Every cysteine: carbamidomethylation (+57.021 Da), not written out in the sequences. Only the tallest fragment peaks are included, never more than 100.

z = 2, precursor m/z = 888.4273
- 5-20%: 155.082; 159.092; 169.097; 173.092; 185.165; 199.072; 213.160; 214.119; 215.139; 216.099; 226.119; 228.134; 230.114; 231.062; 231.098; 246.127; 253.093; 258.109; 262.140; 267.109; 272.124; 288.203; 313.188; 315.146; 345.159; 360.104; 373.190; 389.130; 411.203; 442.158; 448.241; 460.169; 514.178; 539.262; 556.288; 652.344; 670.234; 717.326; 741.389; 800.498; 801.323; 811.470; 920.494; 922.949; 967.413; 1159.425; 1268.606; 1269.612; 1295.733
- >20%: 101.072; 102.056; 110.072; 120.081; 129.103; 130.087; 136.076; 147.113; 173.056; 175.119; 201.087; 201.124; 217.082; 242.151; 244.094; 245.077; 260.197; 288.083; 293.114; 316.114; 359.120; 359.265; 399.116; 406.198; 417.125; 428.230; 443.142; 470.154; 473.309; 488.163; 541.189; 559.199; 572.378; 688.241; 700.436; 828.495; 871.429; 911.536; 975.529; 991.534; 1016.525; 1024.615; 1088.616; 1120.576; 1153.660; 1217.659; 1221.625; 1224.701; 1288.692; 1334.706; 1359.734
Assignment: GDDEAAELM[Oxidation]QQVNVLK (prob. 0.99)
Mods: oxidation on M9; Formula: C73H122N20O29S; Monoisotopic mass: 1774.8407 Da; Precursor error: -0.4 ppm; Backbone bonds with an ion: 14 of 15; Protein's organism: Homo sapiens; Precursor neutral mass: 1774.840 Da; Order not fixed by the main ion series: G1-D2
Matched peaks:
ion	m/z
immonium Q	101.072
immonium E	102.056
y1-H2O	129.103
y1-NH3	130.087
y1	147.113
b2	173.056
y2	260.197
int. EAA	272.124
b3	288.083
int. VNV	313.188
int. DEA	316.114
y3	359.265
int. DDE	360.104
a4	389.130
b4-H2O	399.116
b4	417.125
a5	460.169
b5-H2O	470.154
y4	473.309
b5	488.163
b6-H2O	541.189
b6	559.199
y5	572.378
b7-H2O	670.234
b7	688.241
y6	700.436
b8	801.323
y7-NH3	811.470
y7	828.495
y8-CH4SO	911.536
y8	975.529
y9-CH4SO	1024.615
y9	1088.616
y10-CH4SO	1153.660
y10	1217.659
y11-CH4SO	1224.701
y11	1288.692
y12-CH4SO	1295.733
y12	1359.734

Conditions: Taxonomy: Homo sapiens. Sample details: material: bladder tissue; method: LC-MS/MS, Q Exactive HF. Spectra were acquired by HCD fragmentation.